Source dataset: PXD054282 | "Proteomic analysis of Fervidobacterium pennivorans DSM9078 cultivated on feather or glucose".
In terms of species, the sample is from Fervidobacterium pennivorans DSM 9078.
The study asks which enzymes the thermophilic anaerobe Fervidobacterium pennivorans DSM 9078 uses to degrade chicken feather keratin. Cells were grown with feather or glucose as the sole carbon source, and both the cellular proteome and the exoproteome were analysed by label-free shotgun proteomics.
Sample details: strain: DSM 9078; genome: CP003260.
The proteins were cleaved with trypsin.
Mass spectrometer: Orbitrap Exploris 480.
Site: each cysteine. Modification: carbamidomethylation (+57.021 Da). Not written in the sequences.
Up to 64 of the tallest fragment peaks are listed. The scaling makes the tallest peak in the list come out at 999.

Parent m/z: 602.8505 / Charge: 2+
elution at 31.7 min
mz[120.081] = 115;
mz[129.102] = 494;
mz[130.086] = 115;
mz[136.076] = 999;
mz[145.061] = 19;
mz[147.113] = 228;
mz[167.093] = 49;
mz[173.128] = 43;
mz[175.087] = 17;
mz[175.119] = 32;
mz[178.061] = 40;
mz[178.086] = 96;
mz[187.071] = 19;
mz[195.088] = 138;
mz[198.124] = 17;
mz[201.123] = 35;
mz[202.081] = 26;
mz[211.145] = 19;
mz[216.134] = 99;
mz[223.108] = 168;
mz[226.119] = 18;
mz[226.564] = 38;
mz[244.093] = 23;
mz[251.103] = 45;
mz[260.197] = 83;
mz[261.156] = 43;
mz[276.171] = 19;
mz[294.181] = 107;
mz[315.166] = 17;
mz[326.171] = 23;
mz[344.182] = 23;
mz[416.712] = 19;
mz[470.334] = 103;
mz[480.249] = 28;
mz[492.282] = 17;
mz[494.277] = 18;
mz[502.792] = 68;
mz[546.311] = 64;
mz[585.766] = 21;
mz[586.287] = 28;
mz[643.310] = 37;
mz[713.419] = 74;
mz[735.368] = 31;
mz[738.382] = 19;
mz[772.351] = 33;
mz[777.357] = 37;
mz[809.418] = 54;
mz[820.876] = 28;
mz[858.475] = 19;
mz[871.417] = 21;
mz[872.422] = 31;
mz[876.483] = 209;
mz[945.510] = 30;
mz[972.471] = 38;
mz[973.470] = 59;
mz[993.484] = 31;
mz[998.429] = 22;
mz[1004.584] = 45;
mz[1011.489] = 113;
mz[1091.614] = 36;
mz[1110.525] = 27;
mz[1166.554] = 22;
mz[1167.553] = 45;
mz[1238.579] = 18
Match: LSKYNEPLLK
Conf.: 99%
Backbone bonds with an ion: 8 of 9; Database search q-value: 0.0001; Protein match: Methionine--tRNA ligase (metG, H9UC66); Location: 167-176; Organism: Fervidobacterium pennivorans; Neutral mass: 1203.686 Da
Labelled peaks:
mz[120.081] = 115 ?;
mz[129.102] = 494 y1-H2O;
mz[130.086] = 115 y1-NH3;
mz[136.076] = 999 immonium Y;
mz[145.061] = 19 ?;
mz[147.113] = 228 y1;
mz[167.093] = 49 ?;
mz[173.128] = 43 a2;
mz[175.087] = 17 ?;
mz[175.119] = 32 ?;
mz[178.061] = 40 ?;
mz[178.086] = 96 ?;
mz[187.071] = 19 ?;
mz[195.088] = 138 ?;
mz[198.124] = 17 int SK-H2O;
mz[201.123] = 35 b2;
mz[202.081] = 26 ?;
mz[211.145] = 19 int PL;
mz[216.134] = 99 int SK;
mz[223.108] = 168 ?;
mz[226.119] = 18 ?;
mz[226.564] = 38 ?;
mz[244.093] = 23 int NE;
mz[251.103] = 45 ?;
mz[260.197] = 83 y2;
mz[261.156] = 43 ?;
mz[276.171] = 19 ?;
mz[294.181] = 107 ?;
mz[315.166] = 17 ?;
mz[326.171] = 23 ?;
mz[344.182] = 23 ?;
mz[416.712] = 19 b7^2;
mz[470.334] = 103 y4;
mz[480.249] = 28 ?;
mz[492.282] = 17 b4;
mz[494.277] = 18 y8-NH3^2;
mz[502.792] = 68 y8^2;
mz[546.311] = 64 y9^2;
mz[585.766] = 21 ?;
mz[586.287] = 28 ?;
mz[643.310] = 37 ?;
mz[713.419] = 74 y6;
mz[735.368] = 31 b6;
mz[738.382] = 19 ?;
mz[772.351] = 33 ?;
mz[777.357] = 37 ?;
mz[809.418] = 54 ?;
mz[820.876] = 28 ?;
mz[858.475] = 19 y7-H2O;
mz[871.417] = 21 ?;
mz[872.422] = 31 ?;
mz[876.483] = 209 y7;
mz[945.510] = 30 b8;
mz[972.471] = 38 ?;
mz[973.470] = 59 ?;
mz[993.484] = 31 ?;
mz[998.429] = 22 ?;
mz[1004.584] = 45 y8;
mz[1011.489] = 113 ?;
mz[1091.614] = 36 y9;
mz[1110.525] = 27 ?;
mz[1166.554] = 22 ?;
mz[1167.553] = 45 ?;
mz[1238.579] = 18 ?
Another precursor seems to contribute: YSGGSNAGHTVEYGEFK/3 at m/z 601.60, with 251.103 b2, 294.181 y2, 480.249 y4, 643.310 y5, 772.351 y6, 871.417 y7, 972.471 y8, 1166.554 y10